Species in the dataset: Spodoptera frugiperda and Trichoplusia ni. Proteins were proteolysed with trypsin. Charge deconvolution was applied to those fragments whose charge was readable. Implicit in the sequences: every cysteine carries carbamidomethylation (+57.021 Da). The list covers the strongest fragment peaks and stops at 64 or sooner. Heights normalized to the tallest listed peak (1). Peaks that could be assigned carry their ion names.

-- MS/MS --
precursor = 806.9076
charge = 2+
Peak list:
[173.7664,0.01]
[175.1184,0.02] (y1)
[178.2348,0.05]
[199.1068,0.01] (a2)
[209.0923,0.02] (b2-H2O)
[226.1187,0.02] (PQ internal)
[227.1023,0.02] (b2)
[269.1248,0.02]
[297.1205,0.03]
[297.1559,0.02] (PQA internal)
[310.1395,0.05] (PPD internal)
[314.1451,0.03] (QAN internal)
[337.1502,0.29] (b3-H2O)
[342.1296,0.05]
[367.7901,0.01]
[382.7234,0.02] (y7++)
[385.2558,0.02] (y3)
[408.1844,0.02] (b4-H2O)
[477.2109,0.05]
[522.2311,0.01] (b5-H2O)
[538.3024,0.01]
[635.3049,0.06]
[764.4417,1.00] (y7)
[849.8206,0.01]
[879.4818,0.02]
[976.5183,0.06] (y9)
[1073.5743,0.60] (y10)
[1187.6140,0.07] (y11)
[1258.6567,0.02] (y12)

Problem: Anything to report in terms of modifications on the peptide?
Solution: No modifications to list.

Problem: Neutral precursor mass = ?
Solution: 1611.801 Da; that is (m/z − 1.00728) times 2.

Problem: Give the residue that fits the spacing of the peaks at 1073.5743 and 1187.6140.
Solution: The residue matching the gap of 114.0397 is asparagine (N), residue mass 114.0429.

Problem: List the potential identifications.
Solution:
  EPQANPPDPPANPLR (prob. 99%)

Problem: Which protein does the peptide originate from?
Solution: Uncharacterized protein LOC113494676 isoform X1 (LOC113494676, A0A7E5VKP1, Trichoplusia ni), residues 767 to 781.

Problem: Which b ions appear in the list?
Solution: b2.

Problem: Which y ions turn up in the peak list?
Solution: y1, y3, y7, y9, y10, y11 and y12.

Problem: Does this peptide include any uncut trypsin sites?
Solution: No, none.